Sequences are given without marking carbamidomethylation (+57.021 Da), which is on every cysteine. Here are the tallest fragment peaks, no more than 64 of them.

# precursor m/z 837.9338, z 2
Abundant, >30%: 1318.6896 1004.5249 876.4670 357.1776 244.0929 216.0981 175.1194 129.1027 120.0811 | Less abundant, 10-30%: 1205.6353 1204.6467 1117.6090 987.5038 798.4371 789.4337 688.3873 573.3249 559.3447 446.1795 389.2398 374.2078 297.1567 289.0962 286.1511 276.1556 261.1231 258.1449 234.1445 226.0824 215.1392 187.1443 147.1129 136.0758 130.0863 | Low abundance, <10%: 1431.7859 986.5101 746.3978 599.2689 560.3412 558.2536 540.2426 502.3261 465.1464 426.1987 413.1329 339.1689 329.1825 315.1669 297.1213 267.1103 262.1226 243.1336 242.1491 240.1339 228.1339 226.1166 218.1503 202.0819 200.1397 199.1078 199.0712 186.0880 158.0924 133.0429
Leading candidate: NEINSIQSTEGLLEK [99%]
Modifications: none | Elemental formula: C70H119N19O28 | Monoisotopic mass: 1673.8472 Da | Mass error: +3.5 ppm | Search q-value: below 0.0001 | From protein: Mediator of RNA polymerase II transcription subunit 17 (Med17, Q8VCD5) | Residues: 414-428 | Organism: Mus musculus | Precursor neutral mass: 1673.853 Da
Fragment assignments: 147.1129 = y1, 276.1556 = y2, 389.2398 = y3, 502.3261 = y4, 559.3447 = y5, 688.3873 = y6, 789.4337 = y7, 876.4670 = y8, 1004.5249 = y9, 1117.6090 = y10, 1204.6467 = y11, 1318.6896 = y12, 244.0929 = b2, 357.1776 = b3, 558.2536 = b5, 129.1027 = y1-18, 130.0863 = y1-17, 258.1449 = y2-18, 986.5101 = y9-18, 987.5038 = y9-17, 226.0824 = b2-18, 339.1689 = b3-18, 540.2426 = b5-18, 216.0981 = a2, 329.1825 = a3, 200.1397 = internal IN-28, 202.0819 = internal NS, 215.1392 = internal EI-28, 228.1339 = internal IN, 242.1491 = internal IQ, 243.1336 = internal EI, 297.1567 = internal INS-18, 315.1669 = internal INS

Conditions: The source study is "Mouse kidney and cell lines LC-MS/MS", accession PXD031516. The sample was prepared from Mus musculus. Recorded for this sample: genotype: wild type. Protease used: trypsin. Fragmentation mode: HCD.